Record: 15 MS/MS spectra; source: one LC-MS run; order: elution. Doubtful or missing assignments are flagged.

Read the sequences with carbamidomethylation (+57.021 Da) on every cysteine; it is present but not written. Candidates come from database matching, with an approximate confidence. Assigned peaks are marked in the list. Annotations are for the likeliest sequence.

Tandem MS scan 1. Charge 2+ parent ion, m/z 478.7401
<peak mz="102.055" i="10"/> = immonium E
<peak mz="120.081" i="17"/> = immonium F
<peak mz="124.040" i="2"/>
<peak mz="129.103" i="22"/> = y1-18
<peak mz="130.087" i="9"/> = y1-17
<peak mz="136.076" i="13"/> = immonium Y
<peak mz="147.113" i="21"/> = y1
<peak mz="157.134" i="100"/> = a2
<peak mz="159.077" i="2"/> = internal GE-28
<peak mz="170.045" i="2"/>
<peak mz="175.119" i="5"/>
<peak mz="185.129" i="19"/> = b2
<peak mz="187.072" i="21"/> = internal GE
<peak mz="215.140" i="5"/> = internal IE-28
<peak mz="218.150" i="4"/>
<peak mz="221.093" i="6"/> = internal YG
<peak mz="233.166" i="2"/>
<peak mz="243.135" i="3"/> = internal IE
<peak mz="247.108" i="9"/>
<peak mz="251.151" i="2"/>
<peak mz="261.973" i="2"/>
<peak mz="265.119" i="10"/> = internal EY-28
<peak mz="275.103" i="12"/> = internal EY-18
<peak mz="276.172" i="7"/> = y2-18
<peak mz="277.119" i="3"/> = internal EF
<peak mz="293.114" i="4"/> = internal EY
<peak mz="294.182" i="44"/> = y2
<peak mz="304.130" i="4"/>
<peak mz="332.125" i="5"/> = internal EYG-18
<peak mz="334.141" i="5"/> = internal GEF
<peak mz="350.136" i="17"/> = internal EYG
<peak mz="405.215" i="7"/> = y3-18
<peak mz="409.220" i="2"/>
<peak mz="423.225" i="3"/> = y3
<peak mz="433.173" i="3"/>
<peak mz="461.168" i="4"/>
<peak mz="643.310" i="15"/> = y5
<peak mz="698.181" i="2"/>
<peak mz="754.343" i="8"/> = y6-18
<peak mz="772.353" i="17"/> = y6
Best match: AIEYGEFK
How sure: almost certain
Alternative assignments: none found
Mods: none
Theoretical neutral mass: 955.4651 Da
Order not fixed by the main ion series: A1-I2, Y4-G5

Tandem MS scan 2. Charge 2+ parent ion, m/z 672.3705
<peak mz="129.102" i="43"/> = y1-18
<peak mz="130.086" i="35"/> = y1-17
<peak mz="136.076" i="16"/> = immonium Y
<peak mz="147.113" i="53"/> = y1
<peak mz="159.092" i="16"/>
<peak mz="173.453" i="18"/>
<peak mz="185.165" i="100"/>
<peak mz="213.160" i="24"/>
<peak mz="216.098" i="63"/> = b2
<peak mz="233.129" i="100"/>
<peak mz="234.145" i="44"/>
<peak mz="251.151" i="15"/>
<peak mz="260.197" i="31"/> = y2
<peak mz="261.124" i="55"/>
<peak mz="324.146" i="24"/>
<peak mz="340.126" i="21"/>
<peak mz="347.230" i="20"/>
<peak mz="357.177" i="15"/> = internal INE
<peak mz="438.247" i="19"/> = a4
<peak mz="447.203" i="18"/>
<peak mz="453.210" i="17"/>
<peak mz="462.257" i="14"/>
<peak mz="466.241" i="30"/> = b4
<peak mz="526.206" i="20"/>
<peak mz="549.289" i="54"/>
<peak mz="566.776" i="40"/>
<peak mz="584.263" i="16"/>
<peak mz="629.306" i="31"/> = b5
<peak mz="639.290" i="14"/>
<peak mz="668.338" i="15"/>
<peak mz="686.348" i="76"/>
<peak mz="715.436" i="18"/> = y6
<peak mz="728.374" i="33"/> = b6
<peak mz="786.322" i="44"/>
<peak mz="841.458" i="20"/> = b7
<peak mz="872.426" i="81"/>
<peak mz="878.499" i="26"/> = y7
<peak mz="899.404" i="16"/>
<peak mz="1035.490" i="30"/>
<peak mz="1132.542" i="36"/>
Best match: SQLHYVINELK
How sure: almost certain
Alternative assignments: none found
Mods: none
Theoretical neutral mass: 1342.7245 Da
Order not fixed by the main ion series: S1-Q2, L3-H4, N8-E9
Further peaks fit a co-eluting peptide: VLPYWHSDISK [z=2] - b2 = 213.160, y2 = 234.145, y3 = 347.230, y4 = 462.257, y5 = 549.289, y6 = 686.348, y7 = 872.426, y8 = 1035.490, y9 = 1132.542

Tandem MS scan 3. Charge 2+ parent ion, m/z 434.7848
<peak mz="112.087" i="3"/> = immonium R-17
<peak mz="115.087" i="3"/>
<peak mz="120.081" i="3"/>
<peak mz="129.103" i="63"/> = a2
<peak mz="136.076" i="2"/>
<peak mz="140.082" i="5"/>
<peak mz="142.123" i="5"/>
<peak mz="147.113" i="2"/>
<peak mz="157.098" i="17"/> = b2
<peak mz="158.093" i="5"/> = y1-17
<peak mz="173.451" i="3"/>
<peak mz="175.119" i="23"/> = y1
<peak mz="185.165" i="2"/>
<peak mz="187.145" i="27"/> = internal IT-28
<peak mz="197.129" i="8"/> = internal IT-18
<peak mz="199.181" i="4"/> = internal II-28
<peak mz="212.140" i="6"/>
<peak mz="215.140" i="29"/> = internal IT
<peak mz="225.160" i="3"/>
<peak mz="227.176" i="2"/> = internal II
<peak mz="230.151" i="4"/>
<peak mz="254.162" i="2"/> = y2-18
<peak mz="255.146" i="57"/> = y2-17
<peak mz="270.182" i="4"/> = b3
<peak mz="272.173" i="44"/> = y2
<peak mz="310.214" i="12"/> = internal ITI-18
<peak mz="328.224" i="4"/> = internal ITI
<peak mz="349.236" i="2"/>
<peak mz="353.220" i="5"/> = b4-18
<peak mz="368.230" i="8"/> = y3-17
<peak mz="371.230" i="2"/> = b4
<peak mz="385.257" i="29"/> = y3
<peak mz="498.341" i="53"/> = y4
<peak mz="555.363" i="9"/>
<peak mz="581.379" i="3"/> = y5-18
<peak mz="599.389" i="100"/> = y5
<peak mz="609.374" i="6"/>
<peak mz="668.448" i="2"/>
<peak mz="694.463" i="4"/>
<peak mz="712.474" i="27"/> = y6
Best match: GVITIIPR
How sure: almost certain
Alternative assignments: none found
Mods: none
Theoretical neutral mass: 867.5542 Da
Order not fixed by the main ion series: G1-V2

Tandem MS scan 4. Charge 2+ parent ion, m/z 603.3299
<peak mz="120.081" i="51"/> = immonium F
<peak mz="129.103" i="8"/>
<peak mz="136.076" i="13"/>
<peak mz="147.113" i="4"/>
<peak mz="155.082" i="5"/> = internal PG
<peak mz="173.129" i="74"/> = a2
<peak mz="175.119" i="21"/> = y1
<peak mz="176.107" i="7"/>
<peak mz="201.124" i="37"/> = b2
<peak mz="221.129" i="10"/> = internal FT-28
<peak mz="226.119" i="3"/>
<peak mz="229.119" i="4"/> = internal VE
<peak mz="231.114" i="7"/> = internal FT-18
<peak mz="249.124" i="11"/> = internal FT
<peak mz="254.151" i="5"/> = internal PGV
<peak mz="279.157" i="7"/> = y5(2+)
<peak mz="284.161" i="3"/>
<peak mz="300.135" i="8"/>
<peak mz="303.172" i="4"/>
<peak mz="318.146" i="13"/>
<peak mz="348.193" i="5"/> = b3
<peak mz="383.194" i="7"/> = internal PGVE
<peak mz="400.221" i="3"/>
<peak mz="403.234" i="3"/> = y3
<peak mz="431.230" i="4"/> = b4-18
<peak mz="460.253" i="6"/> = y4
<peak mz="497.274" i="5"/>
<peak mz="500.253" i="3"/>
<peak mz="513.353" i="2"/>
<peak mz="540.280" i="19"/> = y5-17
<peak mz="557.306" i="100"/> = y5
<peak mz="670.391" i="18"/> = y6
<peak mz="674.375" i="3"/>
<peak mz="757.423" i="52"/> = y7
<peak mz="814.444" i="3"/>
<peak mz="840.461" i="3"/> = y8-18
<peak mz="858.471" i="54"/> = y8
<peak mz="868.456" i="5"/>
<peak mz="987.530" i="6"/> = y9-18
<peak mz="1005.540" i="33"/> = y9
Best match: SLFTSLPGVER
How sure: almost certain
Alternative assignments: none found
Mods: none
Theoretical neutral mass: 1204.6452 Da
Order not fixed by the main ion series: S1-L2, V9-E10

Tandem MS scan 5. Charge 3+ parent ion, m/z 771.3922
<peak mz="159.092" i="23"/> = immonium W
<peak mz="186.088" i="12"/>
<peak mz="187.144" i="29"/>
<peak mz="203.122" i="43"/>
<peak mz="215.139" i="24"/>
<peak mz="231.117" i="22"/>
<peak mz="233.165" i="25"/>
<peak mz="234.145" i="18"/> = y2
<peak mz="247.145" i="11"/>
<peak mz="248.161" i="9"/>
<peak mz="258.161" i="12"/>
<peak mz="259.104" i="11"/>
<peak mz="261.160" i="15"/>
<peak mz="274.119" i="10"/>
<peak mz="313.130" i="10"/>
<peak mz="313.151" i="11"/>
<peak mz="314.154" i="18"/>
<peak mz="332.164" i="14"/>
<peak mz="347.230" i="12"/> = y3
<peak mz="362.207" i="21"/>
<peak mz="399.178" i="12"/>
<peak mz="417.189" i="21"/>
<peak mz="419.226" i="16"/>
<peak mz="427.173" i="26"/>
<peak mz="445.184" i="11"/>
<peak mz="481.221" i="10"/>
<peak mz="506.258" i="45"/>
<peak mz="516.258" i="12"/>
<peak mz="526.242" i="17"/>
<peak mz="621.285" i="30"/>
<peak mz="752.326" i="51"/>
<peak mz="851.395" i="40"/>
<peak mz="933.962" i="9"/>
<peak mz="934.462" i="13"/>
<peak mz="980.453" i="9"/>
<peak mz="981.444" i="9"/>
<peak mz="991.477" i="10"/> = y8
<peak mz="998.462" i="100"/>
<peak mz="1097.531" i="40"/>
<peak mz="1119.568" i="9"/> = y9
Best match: VM(+15.99)TVFIENDKKEEWAELSK
How sure: about even
Alternative assignments: VMTVFIENDKKEEW(+15.99)AELSK - less likely
Further peaks fit a co-eluting peptide: GGGSWVFVMDSGNTK [z=2] - y2 = 248.161, b4 = 259.104, y4 = 419.226, b5 = 445.184, y5 = 506.258, y6 = 621.285, y7 = 752.326, y8 = 851.395, y9 = 998.462, y10 = 1097.531

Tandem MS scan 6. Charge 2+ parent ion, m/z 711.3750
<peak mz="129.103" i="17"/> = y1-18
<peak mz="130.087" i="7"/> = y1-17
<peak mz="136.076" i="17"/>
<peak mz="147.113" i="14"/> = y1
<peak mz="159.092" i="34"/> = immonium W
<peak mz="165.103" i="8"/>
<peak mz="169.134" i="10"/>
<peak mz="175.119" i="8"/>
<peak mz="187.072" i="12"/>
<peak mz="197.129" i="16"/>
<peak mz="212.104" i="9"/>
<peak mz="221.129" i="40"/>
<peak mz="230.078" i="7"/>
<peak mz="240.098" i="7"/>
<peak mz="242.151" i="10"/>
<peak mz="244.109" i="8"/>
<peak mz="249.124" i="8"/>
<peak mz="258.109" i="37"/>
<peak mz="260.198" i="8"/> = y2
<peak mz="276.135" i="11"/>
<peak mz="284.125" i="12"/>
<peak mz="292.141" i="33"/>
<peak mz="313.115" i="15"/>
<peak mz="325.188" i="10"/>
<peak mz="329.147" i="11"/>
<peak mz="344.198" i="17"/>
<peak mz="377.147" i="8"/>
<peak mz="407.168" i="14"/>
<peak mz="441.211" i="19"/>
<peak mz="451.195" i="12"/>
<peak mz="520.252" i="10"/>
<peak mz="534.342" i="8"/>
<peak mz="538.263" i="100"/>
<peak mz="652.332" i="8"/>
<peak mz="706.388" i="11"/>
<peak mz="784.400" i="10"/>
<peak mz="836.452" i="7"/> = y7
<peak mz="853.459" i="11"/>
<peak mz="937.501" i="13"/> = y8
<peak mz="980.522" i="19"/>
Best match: IGWQTFTDNVIK
How sure: highly likely
Alternative assignments: none found
Mods: none
Theoretical neutral mass: 1420.7351 Da
Order not fixed by the main ion series: I1-Q4, F6-V10

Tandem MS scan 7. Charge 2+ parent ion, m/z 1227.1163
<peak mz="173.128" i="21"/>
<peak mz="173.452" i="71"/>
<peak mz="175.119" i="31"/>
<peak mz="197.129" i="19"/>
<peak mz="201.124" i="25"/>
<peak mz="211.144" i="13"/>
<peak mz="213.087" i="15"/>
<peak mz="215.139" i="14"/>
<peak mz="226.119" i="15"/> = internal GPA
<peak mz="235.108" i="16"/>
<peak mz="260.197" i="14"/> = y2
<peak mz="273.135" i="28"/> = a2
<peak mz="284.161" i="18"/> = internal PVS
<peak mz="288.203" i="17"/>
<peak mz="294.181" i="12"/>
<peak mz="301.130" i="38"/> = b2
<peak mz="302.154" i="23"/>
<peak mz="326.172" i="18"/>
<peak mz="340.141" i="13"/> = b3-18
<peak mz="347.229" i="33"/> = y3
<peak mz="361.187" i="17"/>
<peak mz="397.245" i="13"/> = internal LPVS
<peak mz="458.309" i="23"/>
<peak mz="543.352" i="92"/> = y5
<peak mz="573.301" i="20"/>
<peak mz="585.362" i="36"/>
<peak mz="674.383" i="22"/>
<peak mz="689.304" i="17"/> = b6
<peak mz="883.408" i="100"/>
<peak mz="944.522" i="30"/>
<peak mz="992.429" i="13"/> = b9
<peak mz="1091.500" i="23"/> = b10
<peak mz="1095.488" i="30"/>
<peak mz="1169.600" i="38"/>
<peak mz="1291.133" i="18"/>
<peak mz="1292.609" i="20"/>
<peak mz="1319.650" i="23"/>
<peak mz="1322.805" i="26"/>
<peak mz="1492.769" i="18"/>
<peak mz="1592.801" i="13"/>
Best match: HYGPAYMTAVGTMSSAATLPVSLK
How sure: highly likely
Alternative assignments: none found
Mods: none
Theoretical neutral mass: 2452.2131 Da
Order not fixed by the main ion series: H1-Y2, G3-Y6, M7-A9, G11-L19, P20-V21, L23-K24

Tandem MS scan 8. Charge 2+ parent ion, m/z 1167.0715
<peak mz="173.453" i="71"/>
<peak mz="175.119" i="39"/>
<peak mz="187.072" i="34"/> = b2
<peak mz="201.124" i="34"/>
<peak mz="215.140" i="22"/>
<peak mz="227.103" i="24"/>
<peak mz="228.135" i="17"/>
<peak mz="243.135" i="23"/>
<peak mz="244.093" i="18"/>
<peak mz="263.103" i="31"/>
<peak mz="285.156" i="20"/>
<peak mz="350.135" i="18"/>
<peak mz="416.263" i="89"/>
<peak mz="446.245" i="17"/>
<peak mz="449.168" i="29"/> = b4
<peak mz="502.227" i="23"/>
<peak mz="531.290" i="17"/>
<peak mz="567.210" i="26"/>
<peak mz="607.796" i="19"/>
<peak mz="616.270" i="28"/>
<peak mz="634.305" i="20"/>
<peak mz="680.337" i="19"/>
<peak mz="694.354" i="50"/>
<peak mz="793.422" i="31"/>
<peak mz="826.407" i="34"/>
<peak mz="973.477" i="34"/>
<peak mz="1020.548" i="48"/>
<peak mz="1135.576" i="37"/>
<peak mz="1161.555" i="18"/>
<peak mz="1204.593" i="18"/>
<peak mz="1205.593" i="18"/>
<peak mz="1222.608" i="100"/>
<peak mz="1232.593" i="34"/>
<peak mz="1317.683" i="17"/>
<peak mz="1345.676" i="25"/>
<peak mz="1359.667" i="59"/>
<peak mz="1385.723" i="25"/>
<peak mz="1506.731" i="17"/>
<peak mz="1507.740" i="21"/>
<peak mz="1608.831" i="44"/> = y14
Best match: GEFDLYPEYTGTSWEAVLKK
How sure: about even
Alternative assignments: none found

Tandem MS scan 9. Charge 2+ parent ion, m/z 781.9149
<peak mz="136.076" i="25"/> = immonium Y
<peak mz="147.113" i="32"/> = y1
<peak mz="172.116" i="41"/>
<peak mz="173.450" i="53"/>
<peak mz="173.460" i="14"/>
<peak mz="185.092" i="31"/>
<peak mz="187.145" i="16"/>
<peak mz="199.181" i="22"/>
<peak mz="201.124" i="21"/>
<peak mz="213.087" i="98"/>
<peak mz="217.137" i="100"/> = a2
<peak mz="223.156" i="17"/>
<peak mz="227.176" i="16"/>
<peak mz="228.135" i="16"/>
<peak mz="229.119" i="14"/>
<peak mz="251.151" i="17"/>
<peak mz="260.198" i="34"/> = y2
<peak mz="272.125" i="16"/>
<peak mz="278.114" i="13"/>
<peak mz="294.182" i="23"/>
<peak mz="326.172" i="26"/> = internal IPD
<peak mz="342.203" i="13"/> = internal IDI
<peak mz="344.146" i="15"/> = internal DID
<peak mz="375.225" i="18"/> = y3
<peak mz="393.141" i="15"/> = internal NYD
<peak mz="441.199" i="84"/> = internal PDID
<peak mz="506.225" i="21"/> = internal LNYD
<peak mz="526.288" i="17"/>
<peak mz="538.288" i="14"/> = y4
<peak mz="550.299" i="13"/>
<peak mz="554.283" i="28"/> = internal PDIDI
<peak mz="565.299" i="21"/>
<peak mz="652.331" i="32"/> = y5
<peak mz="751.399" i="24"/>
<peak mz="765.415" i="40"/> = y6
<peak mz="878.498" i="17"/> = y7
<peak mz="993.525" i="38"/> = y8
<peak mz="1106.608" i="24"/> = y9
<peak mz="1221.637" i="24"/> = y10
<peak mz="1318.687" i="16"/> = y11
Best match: MIPDIDILNYDIK
How sure: almost certain
Alternative assignments: none found
Mods: none
Theoretical neutral mass: 1561.8062 Da
Order not fixed by the main ion series: M1-I2

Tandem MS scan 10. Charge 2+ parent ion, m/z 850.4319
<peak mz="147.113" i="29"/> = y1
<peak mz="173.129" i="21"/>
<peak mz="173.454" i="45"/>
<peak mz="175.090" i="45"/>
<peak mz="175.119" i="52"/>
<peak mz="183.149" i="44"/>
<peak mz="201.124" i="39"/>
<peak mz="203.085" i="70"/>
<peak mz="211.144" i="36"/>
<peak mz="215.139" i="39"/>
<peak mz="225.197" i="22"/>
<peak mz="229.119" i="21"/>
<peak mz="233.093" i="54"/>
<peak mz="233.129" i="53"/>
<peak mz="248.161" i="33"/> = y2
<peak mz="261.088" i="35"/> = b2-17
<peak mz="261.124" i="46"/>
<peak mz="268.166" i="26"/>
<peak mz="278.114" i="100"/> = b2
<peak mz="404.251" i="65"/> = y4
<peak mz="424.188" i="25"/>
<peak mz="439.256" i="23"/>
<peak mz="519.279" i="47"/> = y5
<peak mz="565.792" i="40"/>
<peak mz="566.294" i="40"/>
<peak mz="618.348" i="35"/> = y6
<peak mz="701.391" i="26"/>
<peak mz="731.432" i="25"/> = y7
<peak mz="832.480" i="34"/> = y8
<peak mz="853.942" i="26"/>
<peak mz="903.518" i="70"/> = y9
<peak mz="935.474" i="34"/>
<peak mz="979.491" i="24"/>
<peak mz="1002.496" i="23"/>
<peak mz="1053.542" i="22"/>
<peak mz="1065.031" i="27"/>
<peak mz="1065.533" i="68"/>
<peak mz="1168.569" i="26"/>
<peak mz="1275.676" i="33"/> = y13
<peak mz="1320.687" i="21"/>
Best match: YNFGDTVATLVDGVTK
How sure: almost certain
Alternative assignments: none found
Mods: none
Theoretical neutral mass: 1698.8465 Da
Order not fixed by the main ion series: Y1-N2, G4-V7, G13-V14

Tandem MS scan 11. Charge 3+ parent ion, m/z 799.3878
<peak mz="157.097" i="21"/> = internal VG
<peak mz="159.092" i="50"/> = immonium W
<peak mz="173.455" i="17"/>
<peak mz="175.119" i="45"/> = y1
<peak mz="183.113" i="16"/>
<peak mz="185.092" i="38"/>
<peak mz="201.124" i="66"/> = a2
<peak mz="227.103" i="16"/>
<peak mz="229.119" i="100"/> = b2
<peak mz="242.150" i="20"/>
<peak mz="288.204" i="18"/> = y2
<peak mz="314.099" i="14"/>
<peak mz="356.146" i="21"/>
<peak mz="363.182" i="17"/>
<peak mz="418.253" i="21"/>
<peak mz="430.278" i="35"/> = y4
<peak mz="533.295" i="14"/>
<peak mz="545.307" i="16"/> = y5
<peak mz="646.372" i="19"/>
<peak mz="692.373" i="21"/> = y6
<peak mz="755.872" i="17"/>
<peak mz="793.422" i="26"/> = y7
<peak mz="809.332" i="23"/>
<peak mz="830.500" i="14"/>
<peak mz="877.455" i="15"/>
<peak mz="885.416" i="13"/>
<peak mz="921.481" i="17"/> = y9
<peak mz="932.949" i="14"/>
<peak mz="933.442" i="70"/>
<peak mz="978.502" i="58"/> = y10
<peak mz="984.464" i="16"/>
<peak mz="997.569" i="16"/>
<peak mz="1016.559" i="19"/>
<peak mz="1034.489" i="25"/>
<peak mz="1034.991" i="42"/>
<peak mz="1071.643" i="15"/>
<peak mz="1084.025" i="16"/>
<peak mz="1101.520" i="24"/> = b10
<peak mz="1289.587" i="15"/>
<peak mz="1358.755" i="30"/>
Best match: LDSVGYHSLEMWGGATFDAALR
How sure: highly likely
Alternative assignments: none found
Mods: none
Theoretical neutral mass: 2395.1267 Da
Order not fixed by the main ion series: L1-D2, S3-E10, M11-W12, G14-A15

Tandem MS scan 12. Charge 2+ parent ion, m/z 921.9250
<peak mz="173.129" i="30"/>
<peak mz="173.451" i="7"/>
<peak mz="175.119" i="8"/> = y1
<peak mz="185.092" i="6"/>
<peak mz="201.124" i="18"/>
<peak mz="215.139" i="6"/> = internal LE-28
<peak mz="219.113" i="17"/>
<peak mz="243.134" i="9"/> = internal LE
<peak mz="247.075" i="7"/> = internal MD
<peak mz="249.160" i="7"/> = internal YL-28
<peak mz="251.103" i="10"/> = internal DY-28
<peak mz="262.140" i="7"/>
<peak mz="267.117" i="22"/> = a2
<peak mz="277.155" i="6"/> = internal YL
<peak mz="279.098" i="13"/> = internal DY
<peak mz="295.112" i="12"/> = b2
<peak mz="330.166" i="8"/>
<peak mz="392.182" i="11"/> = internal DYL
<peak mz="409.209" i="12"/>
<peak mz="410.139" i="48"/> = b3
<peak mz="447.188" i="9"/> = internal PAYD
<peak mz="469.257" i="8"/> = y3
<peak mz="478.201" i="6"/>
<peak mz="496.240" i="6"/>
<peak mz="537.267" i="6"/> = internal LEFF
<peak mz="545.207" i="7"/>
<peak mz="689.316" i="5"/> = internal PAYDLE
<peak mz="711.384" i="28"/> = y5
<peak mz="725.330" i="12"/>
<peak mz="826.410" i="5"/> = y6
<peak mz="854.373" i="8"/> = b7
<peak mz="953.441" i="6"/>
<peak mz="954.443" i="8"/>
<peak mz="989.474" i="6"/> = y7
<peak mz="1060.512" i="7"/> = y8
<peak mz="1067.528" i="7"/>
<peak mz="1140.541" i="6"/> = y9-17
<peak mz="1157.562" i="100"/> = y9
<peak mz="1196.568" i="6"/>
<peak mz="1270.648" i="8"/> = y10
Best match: YMDYLPAYDLEFFR
How sure: almost certain
Alternative assignments: none found
Mods: none
Theoretical neutral mass: 1841.8335 Da
Order not fixed by the main ion series: Y1-M2, L10-E11

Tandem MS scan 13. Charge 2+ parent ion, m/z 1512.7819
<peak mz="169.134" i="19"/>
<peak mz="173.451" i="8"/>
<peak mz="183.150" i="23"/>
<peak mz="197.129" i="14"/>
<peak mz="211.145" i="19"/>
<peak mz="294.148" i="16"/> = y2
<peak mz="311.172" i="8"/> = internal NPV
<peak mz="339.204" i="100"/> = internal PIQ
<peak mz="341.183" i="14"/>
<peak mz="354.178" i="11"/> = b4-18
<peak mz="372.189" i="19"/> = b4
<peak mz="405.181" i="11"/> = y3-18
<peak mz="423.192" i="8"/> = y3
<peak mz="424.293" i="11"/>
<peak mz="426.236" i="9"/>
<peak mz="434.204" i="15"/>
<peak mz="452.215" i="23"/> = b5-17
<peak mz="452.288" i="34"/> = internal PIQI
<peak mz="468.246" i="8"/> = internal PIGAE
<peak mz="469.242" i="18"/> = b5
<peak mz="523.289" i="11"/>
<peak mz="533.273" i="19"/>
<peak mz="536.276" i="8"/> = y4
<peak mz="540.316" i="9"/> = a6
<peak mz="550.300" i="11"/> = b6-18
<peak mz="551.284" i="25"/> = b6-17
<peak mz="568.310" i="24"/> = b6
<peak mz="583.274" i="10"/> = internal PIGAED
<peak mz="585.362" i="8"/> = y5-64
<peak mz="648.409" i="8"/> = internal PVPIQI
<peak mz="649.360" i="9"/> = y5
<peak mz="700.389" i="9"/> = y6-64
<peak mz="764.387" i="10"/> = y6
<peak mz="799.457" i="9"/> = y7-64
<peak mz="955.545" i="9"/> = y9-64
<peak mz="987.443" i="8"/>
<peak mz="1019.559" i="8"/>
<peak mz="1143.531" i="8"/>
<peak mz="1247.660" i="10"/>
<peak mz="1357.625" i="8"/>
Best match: LGSNPVPIQIPIGAEDQFEGVVDLIEM(+15.99)K
How sure: highly likely
Alternative assignments: none found
Mods: oxidation on M27
Theoretical neutral mass: 3023.5525 Da
Order not fixed by the main ion series: L1-N4, P7-V22, M27-K28

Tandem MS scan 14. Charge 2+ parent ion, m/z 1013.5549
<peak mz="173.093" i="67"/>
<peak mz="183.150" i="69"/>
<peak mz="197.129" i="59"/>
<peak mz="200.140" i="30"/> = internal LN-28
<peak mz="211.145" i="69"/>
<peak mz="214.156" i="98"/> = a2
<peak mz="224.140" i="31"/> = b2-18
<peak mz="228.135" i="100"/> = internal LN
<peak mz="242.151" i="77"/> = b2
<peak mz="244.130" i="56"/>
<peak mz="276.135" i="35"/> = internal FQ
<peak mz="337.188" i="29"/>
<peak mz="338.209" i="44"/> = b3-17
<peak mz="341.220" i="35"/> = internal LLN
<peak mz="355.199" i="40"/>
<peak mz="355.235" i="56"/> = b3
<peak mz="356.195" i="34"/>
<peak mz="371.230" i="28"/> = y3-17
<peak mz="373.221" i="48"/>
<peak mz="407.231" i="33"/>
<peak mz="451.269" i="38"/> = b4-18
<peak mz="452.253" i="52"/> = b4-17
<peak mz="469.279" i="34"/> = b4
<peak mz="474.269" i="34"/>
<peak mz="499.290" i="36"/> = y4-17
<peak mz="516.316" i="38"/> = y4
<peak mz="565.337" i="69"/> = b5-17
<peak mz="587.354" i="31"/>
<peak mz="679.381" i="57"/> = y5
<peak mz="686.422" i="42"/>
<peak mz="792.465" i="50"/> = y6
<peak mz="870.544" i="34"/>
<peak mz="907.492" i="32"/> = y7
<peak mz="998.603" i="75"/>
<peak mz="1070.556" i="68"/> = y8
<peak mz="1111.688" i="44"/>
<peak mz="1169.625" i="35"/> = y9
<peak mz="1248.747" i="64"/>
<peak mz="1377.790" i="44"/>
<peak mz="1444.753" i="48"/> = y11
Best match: QLLNIFQVYDLYQQLK
How sure: almost certain
Alternative assignments: none found
Mods: none
Theoretical neutral mass: 2025.0935 Da
Order not fixed by the main ion series: Q1-L2, F6-Q7, Q13-K16

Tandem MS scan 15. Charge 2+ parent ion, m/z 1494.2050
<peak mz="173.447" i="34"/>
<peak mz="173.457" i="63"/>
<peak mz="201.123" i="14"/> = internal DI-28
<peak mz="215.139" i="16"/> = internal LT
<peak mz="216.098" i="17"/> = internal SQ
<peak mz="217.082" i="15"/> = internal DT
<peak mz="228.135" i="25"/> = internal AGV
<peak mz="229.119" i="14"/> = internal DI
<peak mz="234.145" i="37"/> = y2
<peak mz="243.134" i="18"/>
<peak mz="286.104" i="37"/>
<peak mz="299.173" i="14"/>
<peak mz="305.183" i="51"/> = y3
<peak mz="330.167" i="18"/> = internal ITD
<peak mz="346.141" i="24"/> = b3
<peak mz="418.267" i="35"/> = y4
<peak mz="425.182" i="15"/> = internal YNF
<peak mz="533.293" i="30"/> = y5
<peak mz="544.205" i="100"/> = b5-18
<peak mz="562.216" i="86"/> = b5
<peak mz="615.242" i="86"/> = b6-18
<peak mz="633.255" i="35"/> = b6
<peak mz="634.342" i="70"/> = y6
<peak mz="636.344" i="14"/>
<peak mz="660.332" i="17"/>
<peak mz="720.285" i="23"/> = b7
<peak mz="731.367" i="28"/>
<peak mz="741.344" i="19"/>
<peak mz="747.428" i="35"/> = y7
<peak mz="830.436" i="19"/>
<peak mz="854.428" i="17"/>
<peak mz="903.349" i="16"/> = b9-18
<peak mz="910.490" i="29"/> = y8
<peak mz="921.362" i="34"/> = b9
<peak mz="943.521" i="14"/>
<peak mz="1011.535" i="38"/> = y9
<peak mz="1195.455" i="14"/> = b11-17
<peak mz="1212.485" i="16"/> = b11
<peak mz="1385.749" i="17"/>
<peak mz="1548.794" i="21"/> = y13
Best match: (-17.03)-QFSDTASNSQYAGVYNFLTYITDIASK
How sure: almost certain
Alternative assignments: none found
Mods: cyclisation to pyroglutamate on the N-terminus
Theoretical neutral mass: 2986.3872 Da
Order not fixed by the main ion series: Q1-S3, D4-T5, N8-S9, Q10-Y11, A12-V14, Y15-L18, S26-K27

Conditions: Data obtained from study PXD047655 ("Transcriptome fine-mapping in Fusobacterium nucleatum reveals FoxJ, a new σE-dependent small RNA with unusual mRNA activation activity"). Sample origin: Fusobacterium nucleatum subsp. nucleatum ATCC 23726. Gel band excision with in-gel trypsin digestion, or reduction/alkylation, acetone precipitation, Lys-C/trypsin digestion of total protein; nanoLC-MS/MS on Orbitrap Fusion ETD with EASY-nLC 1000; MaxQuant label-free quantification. Sample conditions: strain: ATCC 23726; material: cells; genome: NZ_CP028109.1. Proteolytic enzyme: trypsin. Instrument: Orbitrap Fusion; fragmentation: HCD.